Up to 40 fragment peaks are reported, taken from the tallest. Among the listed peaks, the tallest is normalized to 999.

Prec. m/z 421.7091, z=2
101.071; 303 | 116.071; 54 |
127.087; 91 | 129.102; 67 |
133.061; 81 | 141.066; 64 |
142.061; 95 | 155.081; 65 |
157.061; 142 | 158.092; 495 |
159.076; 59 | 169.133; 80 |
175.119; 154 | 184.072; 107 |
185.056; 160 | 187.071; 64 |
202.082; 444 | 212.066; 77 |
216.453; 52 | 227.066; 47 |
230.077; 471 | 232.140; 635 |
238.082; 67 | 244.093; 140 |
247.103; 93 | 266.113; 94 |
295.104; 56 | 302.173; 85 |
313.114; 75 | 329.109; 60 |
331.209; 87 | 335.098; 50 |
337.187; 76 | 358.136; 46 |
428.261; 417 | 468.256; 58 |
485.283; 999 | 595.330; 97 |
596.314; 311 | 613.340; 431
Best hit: (cam)-GDQGPVGR
Match probability: 75%
Also possible: something unlisted (25%)
Annotated peaks:
m/z 485.283: y5
m/z 232.140: y2
m/z 158.092: y1-NH3
m/z 230.077: b2
m/z 202.082: a2
m/z 613.340: y6
m/z 428.261: y4
m/z 596.314: y6-NH3
m/z 101.071: Imm-Q
m/z 175.119: y1
m/z 244.093: int. DQ
m/z 127.087: int. GP-CO
m/z 331.209: y3
m/z 212.066: b2-H2O
m/z 155.081: int. GP
m/z 468.256: y5-NH3
m/z 358.136: b3

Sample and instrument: Species in the dataset: Homo sapiens and Mus musculus. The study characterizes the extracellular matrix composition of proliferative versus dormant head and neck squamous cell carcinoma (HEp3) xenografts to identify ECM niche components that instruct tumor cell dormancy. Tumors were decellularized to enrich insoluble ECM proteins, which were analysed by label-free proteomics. Digestion enzyme: trypsin. Analysis was carried out on LTQ Orbitrap Velos.